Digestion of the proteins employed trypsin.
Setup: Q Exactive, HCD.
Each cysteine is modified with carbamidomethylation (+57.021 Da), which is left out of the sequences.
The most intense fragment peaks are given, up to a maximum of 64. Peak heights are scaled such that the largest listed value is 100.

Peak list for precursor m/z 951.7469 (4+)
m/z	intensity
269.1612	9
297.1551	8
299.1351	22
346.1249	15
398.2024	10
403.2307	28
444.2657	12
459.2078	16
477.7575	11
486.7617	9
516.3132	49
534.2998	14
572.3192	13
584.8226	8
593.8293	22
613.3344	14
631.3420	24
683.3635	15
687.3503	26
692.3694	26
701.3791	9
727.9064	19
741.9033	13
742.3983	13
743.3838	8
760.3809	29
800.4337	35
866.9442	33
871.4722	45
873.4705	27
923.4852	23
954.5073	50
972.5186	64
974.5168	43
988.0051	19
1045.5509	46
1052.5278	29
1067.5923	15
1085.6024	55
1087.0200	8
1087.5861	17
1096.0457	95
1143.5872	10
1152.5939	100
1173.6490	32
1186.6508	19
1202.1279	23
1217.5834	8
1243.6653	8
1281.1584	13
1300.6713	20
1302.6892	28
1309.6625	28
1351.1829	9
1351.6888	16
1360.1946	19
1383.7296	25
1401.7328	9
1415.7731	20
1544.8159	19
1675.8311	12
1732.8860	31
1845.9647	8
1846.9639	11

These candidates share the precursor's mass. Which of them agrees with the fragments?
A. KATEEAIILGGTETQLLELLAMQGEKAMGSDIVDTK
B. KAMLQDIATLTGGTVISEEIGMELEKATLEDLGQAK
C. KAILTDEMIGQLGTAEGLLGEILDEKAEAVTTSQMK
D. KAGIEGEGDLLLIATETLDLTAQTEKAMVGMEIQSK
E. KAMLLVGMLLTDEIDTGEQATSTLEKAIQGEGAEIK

Candidate B: KAMLQDIATLTGGTVISEEIGMELEKATLEDLGQAK.

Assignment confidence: 99%
Peaks accounted for:
- 346.1249: int. SEE
- 403.2307: y_4
- 444.2657: b_4
- 459.2078: int. ISEE
- 477.7575: b_9-H2O++
- 486.7617: b_9++
- 516.3132: y_5
- 534.2998: b_10-H2O++
- 572.3192: b_5
- 584.8226: b_11-H2O++
- 593.8293: b_11++
- 613.3344: y_6-H2O
- 631.3420: y_6
- 687.3503: b_6
- 692.3694: b_14-H2O++
- 701.3791: b_14++
- 741.9033: b_15-H2O++
- 742.3983: b_15-NH3++
- 760.3809: y_7
- 800.4337: b_7
- 866.9442: y_16++
- 871.4722: b_8
- 873.4705: y_8
- 923.4852: y_17++
- 954.5073: b_9-H2O
- 972.5186: b_9
- 974.5168: y_9
- 988.0051: y_18++
- 1045.5509: y_10
- 1052.5278: y_19++
- 1067.5923: b_10-H2O
- 1085.6024: b_10
- 1096.0457: y_20++
- 1143.5872: y_21-H2O++
- 1152.5939: y_21++
- 1173.6490: y_11
- 1186.6508: b_11
- 1202.1279: y_22++
- 1243.6653: b_12
- 1281.1584: y_24++
- 1302.6892: y_12
- 1309.6625: y_25++
- 1351.1829: y_26-H2O++
- 1351.6888: y_26-NH3++
- 1360.1946: y_26++
- 1383.7296: b_14-H2O
- 1401.7328: b_14
- 1415.7731: y_13
- 1544.8159: y_14
- 1732.8860: y_16
- 1845.9647: y_17
- 1846.9639: y_17 isotope